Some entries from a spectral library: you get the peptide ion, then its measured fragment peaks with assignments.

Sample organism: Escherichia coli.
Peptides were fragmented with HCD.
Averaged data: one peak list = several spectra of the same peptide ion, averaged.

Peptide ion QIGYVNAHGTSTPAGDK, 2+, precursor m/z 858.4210
    mz:129.103 ab:0.102 = y1-H2O
    mz:136.077 ab:0.233 = immonium Y
    mz:147.113 ab:0.131 = y1
    mz:175.120 ab:0.105
    mz:197.130 ab:0.145
    mz:214.156 ab:0.305 = a2
    mz:215.178 ab:0.154
    mz:217.119 ab:0.142
    mz:242.151 ab:0.115 = b2
    mz:262.142 ab:0.089 = y2
    mz:271.997 ab:0.073
    mz:314.173 ab:0.520
    mz:319.164 ab:0.196 = y3
    mz:341.147 ab:0.141 = internal PAGD
    mz:417.217 ab:0.146
    mz:428.216 ab:0.097
    mz:444.227 ab:0.085 = b4-H2O
    mz:445.210 ab:0.157 = b4-NH3
    mz:487.253 ab:0.511 = y5
    mz:544.280 ab:0.139 = b5-NH3
    mz:545.293 ab:0.074 = b5-NH3 M+1
    mz:619.360 ab:0.161
    mz:627.808 ab:0.134 = y13^2+
    mz:696.366 ab:0.072
    mz:729.357 ab:0.111 = b7-NH3
    mz:737.855 ab:0.214 = y15^2+
    mz:745.299 ab:0.584
    mz:776.379 ab:0.153 = y8
    mz:794.397 ab:0.111 = y16^2+
    mz:833.402 ab:0.416 = y9
    mz:838.414 ab:0.090
    mz:840.407 ab:0.073
    mz:840.904 ab:0.108
    mz:841.390 ab:0.347
    mz:849.418 ab:0.449 = parent-H2O^2+
    mz:849.913 ab:1.000 = parent-NH3^2+
    mz:970.448 ab:0.312 = y10
    mz:971.467 ab:0.103 = y10 M+1
    mz:1017.434 ab:0.080
    mz:1041.498 ab:0.152 = b10
    mz:1043.557 ab:0.096
    mz:1155.531 ab:0.267 = y12
    mz:1254.616 ab:0.147 = y13
    mz:1255.600 ab:0.110 = y13 M+1
    mz:1402.750 ab:0.158
    mz:1417.698 ab:0.076 = y14
    mz:1474.707 ab:0.139 = y15
    mz:1475.707 ab:0.141 = y15 M+1
    mz:1561.652 ab:0.088
How sure: near certain